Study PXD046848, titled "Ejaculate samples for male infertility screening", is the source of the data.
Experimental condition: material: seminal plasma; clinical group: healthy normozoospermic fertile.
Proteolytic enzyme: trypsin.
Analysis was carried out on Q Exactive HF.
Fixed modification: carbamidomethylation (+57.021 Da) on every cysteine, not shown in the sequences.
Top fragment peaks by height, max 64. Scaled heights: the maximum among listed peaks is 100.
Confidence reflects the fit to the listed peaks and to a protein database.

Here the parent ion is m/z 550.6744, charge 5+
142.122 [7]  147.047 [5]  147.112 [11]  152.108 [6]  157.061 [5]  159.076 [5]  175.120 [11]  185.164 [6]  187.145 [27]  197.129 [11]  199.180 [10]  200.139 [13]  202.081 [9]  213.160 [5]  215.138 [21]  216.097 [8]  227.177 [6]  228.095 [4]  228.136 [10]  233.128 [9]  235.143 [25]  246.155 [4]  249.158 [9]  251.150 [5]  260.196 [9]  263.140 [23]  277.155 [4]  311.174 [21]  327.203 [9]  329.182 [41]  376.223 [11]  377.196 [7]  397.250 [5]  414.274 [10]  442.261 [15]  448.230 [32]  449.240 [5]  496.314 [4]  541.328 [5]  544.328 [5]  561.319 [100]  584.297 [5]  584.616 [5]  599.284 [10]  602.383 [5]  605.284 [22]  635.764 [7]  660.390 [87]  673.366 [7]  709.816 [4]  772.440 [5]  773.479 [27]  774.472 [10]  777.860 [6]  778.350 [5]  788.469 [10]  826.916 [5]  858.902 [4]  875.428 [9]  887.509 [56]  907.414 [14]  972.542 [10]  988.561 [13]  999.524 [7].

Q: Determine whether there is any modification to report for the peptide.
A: Yes. To report: oxidation on M13.

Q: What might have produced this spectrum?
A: VYLLTTSSAPYCM[Oxidation]HHSLVEFHLK, 0.99

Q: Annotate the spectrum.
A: 147.112 -> y1+, 235.143 -> a2+, 260.196 -> y2+, 263.140 -> b2+, 376.223 -> b3+, 397.250 -> y3+, 544.328 -> y4+, 605.284 -> y14+++, 673.366 -> y5+, 772.440 -> y6+, 858.902 -> y13++, 875.428 -> y14-CH4SO++, 907.414 -> y14++, 972.542 -> y8+